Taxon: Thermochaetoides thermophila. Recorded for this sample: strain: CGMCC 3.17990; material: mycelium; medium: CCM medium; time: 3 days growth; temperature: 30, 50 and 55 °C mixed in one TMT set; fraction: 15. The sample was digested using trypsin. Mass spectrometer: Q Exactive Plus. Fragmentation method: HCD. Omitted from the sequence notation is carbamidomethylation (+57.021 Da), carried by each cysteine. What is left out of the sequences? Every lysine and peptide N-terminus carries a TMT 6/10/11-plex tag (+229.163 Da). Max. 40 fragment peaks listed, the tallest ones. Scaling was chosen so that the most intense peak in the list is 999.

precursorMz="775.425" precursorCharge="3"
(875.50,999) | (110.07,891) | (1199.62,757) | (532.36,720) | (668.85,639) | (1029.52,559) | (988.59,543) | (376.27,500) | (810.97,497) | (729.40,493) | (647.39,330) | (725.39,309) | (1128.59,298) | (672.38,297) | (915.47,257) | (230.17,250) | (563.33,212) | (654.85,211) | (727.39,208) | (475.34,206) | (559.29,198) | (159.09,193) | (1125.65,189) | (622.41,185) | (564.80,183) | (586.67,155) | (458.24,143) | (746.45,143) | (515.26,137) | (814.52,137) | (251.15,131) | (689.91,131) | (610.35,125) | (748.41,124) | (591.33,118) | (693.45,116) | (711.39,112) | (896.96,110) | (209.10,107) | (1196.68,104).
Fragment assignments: 376.27 = y1 +K, 475.34 = y2 +V, 532.36 = y3 +G, 647.39 = y4 +D, 875.50 = y6 +VE, 988.59 = y7 +L, 1125.65 = y8 +H, 563.33 = y8++, 1196.68 = y9 +A, 559.29 = b3 +AEE, 672.38 = b4 +I, 729.40 = b5 +G, 915.47 = b6 +W, 1029.52 = b7 +N, 1128.59 = b8 +V, 1199.62 = b9 +A, 668.85 = b10++ +H, 725.39 = b11++ +L, 896.96 = b14++ +VED, 711.39 = b5-H2O, 209.10 = int(AH), 251.15 = int(HL), 110.07 = immonium H, 159.09 = immonium W, 230.17 = whole tag
Candidates, best first:
1. AEEIGWNVAHLVEDGVK	secure, 99%
Molecular formula: C99[13C]8H168N24[15N]2O31 | Cleavages seen: 13 of 16 | Protein: Phosphatase-like protein (CTHT_0029560, G0S8E1) | Organism: Chaetomium thermophilum | Observed mass: 2323.253 Da | Order not fixed by the main ion series: A1-E3, V12-E13